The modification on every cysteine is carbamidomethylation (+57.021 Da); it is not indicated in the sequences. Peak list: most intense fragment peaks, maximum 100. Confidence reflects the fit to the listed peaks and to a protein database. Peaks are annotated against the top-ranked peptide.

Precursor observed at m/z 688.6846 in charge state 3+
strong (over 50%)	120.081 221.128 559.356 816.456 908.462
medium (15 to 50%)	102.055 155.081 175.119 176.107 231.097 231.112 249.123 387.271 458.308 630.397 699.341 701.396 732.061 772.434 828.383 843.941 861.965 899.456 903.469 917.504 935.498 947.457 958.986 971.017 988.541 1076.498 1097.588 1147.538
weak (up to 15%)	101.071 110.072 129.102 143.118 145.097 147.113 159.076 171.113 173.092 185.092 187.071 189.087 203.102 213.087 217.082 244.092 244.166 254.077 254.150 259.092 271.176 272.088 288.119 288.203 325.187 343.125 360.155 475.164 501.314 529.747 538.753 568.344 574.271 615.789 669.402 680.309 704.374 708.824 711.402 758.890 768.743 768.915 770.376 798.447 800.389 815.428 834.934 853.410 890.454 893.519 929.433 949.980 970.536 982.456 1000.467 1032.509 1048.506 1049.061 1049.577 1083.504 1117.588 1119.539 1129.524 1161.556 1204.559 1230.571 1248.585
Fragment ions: 175.119 [y1 +R]; 288.203 [y2 +L]; 387.271 [y3 +V]; 458.308 [y4 +A]; 559.356 [y5 +T]; 630.397 [y6 +A]; 816.456 [y8 +EG]; 917.504 [y9 +T]; 988.541 [y10 +A]; 1117.588 [y11 +E]; 758.890 [y14^2+ +RNE]; 815.428 [y15^2+ +L]; 843.941 [y16^2+ +G]; 908.462 [y17^2+ +E]; 958.986 [y18^2+ +T]; 249.123 [b2 +FT]; 704.374 [b6]; 947.457 [b8 +NE]; 1076.498 [b9 +E]; 538.753 [b9^2+]; 1147.538 [b10 +A]; 574.271 [b10^2+]; 1248.585 [b11 +T]; 271.176 [y2-17]; 669.402 [y7-18]; 798.447 [y8-18]; 970.536 [y10-18]; 834.934 [y16-18^2+]; 899.456 [y17-18^2+]; 949.980 [y18-18^2+]; 231.112 [b2-18]; 360.155 [b3-18]; 529.747 [b9-18^2+]; 1129.524 [b10-18]; 1230.571 [b11-18]; 615.789 [b11-18^2+]; 680.309 [b12-18^2+]; 708.824 [b13-18^2+]; 221.128 [a2]; 1048.506 [a9]; 1119.539 [a10]; 143.118 [int(GL-28)]; 145.097 [int(AT-28)]; 155.081 [int(AT-18)]; 159.076 [int(EG-28)]; 171.113 [int(GL)]; 173.092 [int(AT)]; 187.071 [int(EG)]; 203.102 [int(TE-28)]; 213.087 [int(TE-18)]; 231.097 [int(TE)]; 244.092 [int(NE)]; 259.092 [int(EE)]; 288.119 [int(TEG)]; 102.055 [imm(E)]; 120.081 [imm(F)]
What it could be:
1. FTEGLRNEEATEGATAVLR (99%)
Elemental formula: C87H142N26O32 | Calculated monoisotopic mass: 2063.0283 Da | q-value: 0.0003 | Protein: Obscurin (OBSCN, Q5VST9) | Residues: 3628-3646 | Taxon: Homo sapiens
Probably co-isolated: SEEEMAAEAAALR [z=2] - 217.082 [b2]; 475.164 [b4]; 501.314 [y5]; 701.396 [y7]; 772.434 [y8]; 903.469 [y9]; 1032.509 [y10]; 1161.556 [y11]

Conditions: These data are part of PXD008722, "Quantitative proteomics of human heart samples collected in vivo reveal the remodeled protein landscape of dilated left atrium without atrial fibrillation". The origin of the sample is Homo sapiens. Sample details: material: right atrium biopsy; clinical group: mitral valve regurgitation; fraction: 7. Protein digestion was performed with trypsin. Mass spectrometer: Q Exactive. Fragmentation method: HCD.